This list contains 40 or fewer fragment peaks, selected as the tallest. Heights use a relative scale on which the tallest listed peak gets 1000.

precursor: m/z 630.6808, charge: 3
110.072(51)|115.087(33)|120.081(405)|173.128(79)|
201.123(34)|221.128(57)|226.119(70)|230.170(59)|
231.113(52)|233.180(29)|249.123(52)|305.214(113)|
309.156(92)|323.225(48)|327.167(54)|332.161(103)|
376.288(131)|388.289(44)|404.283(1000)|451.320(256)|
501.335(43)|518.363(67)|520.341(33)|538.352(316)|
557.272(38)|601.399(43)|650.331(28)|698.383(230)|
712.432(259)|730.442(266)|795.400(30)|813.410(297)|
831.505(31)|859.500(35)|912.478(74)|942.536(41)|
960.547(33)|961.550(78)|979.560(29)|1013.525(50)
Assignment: (+304.21)-VPQTFTVDC(+57.02)SK(+304.21) - almost certain, 99%
Monoisotopic mass: 1889.0214 Da; Mass error: -0.4 ppm; Protein: Filamin-C (FLNC, A0A9F5IMK9); Location: 1464-1474; Organism: Python bivittatus; Observed mass: 1889.021 Da; Order not fixed by the main ion series: Q3-T4
Assignments: imm. F 120.081; TV-CO internal 173.128; TV internal 201.123; TF-CO internal 221.128; PQ internal 226.119; TF-H2O internal 231.113; TF internal 249.123; intact tag 305.214; PQT-H2O internal 309.156; PQT internal 327.167; a1 376.288; b1 404.283; y1 451.320; b2 501.335; y2-H2O 520.341; y2 538.352; a3 601.399; y3 698.383; b4-H2O 712.432; b4 730.442; y4-H2O 795.400; y4 813.410; b5-H2O 859.500; y5 912.478; b6-H2O 960.547; y6 1013.525

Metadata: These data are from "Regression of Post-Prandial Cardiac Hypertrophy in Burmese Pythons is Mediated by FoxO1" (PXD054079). The sample was sourced from Python bivittatus. Sample conditions: material: heart ventricle tissue; mixed: pooled feeding timepoints (TMT multiplex). The protein sample was treated with trypsin for digestion. Mass spectrometer: Q Exactive HF-X. Fragments with a clear isotope pattern were recalculated as singly charged ions.